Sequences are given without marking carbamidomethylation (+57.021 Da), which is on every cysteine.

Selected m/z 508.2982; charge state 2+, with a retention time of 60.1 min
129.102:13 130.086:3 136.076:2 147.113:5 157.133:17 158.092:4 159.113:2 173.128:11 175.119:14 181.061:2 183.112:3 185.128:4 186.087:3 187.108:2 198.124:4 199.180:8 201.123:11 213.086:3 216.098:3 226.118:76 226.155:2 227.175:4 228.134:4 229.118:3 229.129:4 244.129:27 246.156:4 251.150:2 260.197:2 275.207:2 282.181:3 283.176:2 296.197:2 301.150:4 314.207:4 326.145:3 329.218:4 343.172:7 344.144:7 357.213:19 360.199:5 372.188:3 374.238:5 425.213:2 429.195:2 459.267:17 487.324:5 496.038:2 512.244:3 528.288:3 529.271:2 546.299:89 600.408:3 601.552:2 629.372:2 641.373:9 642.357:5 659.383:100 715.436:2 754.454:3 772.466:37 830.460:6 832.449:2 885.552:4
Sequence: [Carbamyl]-SLLLSVNAR
Confidence in the match: confident
Modified residues: carbamylation on the N-terminus | Formula: C43H78N14O14 | Calculated mass: 1014.5822 Da | Precursor error: -0.3 ppm | Explained intensity: 80% | Measured neutral mass: 1014.582 Da
Fragment matches: 175.119 is y1, 246.156 is y2, 360.199 is y3, 459.267 is y4, 546.299 is y5, 659.383 is y6, 772.466 is y7, 885.552 is y8, 244.129 is b2, 357.213 is b3, 158.092 is y1-NH3, 229.129 is y2-NH3, 343.172 is y3-NH3, 528.288 is y5-H2O, 529.271 is y5-NH3, 641.373 is y6-H2O, 642.357 is y6-NH3, 754.454 is y7-H2O, 226.118 is b2-H2O, 329.218 is a3, 159.113 is internal-SV-CO, 173.128 is internal-LS-CO, 183.112 is internal-LS-H2O, 186.087 is internal-NA, 187.108 is internal-SV, 199.180 is internal-LL-CO, 201.123 is internal-LS, 227.175 is internal-LL, 296.197 is internal-LLS-H2O, 301.150 is internal-SVN, 314.207 is internal-LLS, 372.188 is internal-SVNA

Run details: Taxonomy: Homo sapiens. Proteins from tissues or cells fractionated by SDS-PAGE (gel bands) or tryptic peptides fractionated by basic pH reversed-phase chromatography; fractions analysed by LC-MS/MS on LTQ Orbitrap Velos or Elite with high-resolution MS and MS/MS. The sample: clinical group: histologically normal; time: fetal; material: ovary; extract: basic reversed-phase peptide fractionation; method: basic reversed-phase fractionation, LTQ Orbitrap Elite; fraction: 15. Peptides were generated by digestion with trypsin. The fragmentation method was HCD.